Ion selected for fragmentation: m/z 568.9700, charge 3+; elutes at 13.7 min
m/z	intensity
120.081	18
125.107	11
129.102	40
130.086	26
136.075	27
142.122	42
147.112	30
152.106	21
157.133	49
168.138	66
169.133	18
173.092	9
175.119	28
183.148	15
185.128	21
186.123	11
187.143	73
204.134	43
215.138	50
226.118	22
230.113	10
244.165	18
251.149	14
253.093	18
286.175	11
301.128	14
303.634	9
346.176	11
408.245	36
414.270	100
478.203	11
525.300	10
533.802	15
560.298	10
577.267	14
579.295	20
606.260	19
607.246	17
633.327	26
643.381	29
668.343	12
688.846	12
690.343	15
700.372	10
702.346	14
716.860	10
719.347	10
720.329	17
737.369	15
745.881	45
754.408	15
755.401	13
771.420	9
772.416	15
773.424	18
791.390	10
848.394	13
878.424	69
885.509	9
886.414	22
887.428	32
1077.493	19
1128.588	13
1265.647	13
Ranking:
1. LTPQHDQIQ(+0.98)TQPLGK | moderate
2. LTPQHDQIQTQ(+0.98)PLGK | very low
Peak labels for the leading candidate:
120.081	18	unknown
125.107	11	unknown
129.102	40	y1-H2O
130.086	26	y1-NH3
136.075	27	unknown
142.122	42	unknown
147.112	30	y1
152.106	21	unknown
157.133	49	unknown
168.138	66	unknown
169.133	18	unknown
173.092	9	unknown
175.119	28	unknown
183.148	15	unknown
185.128	21	unknown
186.123	11	y2-H2O
187.143	73	a2
204.134	43	y2
215.138	50	b2
226.118	22	unknown
230.113	10	unknown
244.165	18	unknown
251.149	14	unknown
253.093	18	unknown
286.175	11	unknown
301.128	14	unknown
303.634	9	unknown
346.176	11	unknown
408.245	36	unknown
414.270	100	y4
478.203	11	internal-PQHD
525.300	10	y5-NH3
533.802	15	unknown
560.298	10	unknown
577.267	14	unknown
579.295	20	unknown
606.260	19	internal-PQHDQ
607.246	17	unknown
633.327	26	y11 2+
643.381	29	y6
668.343	12	unknown
688.846	12	y12-NH3 2+
690.343	15	unknown
700.372	10	unknown
702.346	14	unknown
716.860	10	unknown
719.347	10	internal-PQHDQI
720.329	17	unknown
737.369	15	y13-NH3 2+
745.881	45	y13 2+
754.408	15	y7-H2O
755.401	13	unknown
771.420	9	unknown
772.416	15	y7
773.424	18	unknown
791.390	10	unknown
848.394	13	unknown
878.424	69	unknown
885.509	9	y8
886.414	22	unknown
887.428	32	unknown
1077.493	19	unknown
1128.588	13	y10
1265.647	13	y11

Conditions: Source organism: Homo sapiens. For digestion, trypsin was used. The data were collected using HCD fragmentation.